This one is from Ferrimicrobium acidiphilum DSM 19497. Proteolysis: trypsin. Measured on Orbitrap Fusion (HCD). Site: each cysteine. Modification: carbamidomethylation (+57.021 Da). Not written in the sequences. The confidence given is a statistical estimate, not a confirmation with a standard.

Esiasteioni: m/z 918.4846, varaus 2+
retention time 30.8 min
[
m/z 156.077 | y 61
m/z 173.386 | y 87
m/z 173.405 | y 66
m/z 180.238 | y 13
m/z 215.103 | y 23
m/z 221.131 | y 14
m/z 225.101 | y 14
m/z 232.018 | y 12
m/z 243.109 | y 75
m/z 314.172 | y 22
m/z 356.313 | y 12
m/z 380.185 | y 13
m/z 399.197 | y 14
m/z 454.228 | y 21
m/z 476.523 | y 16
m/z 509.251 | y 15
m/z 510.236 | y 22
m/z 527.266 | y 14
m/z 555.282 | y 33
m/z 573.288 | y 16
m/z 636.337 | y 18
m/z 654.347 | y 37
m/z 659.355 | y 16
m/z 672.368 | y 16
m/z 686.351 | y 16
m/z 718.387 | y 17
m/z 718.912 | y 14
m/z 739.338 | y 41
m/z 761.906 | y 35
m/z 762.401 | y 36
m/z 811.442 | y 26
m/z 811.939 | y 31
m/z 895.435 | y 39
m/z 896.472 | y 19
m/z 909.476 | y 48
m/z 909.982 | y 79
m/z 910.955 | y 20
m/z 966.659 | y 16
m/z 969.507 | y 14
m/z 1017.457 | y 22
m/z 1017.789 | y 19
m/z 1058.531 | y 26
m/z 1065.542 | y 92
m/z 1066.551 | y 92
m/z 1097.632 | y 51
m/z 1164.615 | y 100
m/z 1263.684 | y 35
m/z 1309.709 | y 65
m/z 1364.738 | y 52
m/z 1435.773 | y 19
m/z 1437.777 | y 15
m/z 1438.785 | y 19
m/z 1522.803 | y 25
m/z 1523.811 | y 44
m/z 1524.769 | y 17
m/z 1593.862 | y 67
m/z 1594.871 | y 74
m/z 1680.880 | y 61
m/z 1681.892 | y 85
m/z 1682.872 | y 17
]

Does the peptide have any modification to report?
Nope.

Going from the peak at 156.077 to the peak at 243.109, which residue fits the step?
Subtraction gives 87.032, which matches the residue mass of serine (S) (87.032).

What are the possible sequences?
{"DVVSATVVGLRPDQGVSH": "very high, 99%"}

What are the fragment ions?
mz,ion
156.08,y1
215.10,b2
225.10,y2-H2O
243.11,y2
314.17,b3
399.20,y4
454.23,b5-H2O
509.25,y5-H2O
510.24,y5-NH3
527.27,y5
555.28,b6-H2O
573.29,b6
654.35,b7-H2O
672.37,b7
718.39,y14++
739.34,y7
761.91,y15++
762.40,y15++ iso1
811.44,y16++
811.94,y16++ iso1
895.44,y8
909.48,prec-H2O++
909.98,prec-NH3++
1065.54,y10
1066.55,y10 iso1
1097.63,b11
1164.62,y11
1263.68,y12
1309.71,b13
1364.74,y13
1435.77,y14
1437.78,b14
1438.79,b14 iso1
1522.80,y15
1523.81,y15 iso1
1593.86,b16
1594.87,b16 iso1
1680.88,b17
1681.89,b17 iso1

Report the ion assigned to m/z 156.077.
m/z 156.077: y1, the last residue (H), charge 1+.

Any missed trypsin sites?
None.

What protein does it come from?
Ribonuclease J 1 (rnjA, A0A0D8FVU2), residues 508 to 525.